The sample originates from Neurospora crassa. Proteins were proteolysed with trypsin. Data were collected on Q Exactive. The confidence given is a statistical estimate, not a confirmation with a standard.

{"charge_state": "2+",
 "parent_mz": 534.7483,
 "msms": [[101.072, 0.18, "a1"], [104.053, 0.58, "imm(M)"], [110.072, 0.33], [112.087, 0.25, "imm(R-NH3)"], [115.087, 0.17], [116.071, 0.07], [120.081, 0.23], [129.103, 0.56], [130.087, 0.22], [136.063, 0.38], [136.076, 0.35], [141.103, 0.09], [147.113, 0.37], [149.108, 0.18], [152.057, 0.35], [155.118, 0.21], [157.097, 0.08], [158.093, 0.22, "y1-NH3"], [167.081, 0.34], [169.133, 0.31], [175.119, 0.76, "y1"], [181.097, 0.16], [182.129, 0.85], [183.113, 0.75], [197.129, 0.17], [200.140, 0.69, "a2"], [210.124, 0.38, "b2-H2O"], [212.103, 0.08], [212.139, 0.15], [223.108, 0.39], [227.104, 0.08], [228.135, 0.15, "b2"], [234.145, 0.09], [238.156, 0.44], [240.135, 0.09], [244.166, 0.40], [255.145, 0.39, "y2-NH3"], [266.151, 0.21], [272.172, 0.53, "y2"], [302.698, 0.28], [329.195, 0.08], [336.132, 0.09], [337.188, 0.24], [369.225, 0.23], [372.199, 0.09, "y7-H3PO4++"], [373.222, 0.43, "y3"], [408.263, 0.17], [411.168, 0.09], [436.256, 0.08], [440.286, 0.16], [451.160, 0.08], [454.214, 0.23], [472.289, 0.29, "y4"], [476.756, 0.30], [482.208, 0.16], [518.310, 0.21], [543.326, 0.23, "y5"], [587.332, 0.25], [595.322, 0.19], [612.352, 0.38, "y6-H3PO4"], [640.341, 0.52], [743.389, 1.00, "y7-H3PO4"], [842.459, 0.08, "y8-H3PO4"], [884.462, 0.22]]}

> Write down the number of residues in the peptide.
Number of residues: 9.

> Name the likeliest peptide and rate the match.
QVMS[Phospho]AVTPR [0.99]

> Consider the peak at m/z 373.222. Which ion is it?
The signal at m/z 373.222 is annotated y3: the last 3 residues (TPR), charge 1+.